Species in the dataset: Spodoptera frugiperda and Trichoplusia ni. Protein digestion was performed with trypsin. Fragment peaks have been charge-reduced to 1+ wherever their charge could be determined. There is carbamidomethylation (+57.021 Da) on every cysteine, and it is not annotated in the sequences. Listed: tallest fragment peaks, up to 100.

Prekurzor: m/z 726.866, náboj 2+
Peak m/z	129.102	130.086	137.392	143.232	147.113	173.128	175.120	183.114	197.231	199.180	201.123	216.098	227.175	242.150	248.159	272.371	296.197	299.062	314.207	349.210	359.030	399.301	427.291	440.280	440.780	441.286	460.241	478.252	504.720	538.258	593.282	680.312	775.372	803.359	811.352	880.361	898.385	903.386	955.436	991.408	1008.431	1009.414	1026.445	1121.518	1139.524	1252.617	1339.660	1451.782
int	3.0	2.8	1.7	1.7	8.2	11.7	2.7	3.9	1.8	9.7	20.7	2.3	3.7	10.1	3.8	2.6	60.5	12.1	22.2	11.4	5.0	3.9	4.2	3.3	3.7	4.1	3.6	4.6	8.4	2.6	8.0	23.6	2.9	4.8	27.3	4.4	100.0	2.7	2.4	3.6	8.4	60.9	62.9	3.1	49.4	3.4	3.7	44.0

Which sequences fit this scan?
1. LSLLQSMSDETTK (almost certain, 99%)

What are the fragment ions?
y8: 898.385
y9: 1026.445
y9-17: 1009.414
b3-18: 296.197
y10: 1139.524
y7: 811.352
y6: 680.312
b3: 314.207
b2: 201.123
a2: 173.128
y3: 349.210
internal-LQ: 242.150
internal-LL-28: 199.180
y9-18: 1008.431
y9-18^2: 504.720
y1: 147.113
y5: 593.282
y4: 478.252
y8-18: 880.361
b4: 427.291
b2-18: 183.114
a4: 399.301
y2: 248.159
internal-LL: 227.175
y12: 1339.660
y4-18: 460.241
y11: 1252.617
y10-18: 1121.518
y1-18: 129.102
y1-17: 130.086
internal-QS: 216.098

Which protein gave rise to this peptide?
Centromere-associated protein E-like isoform X1 (LOC113505257, A0A7E5WSC0, Trichoplusia ni), residues 482 to 494.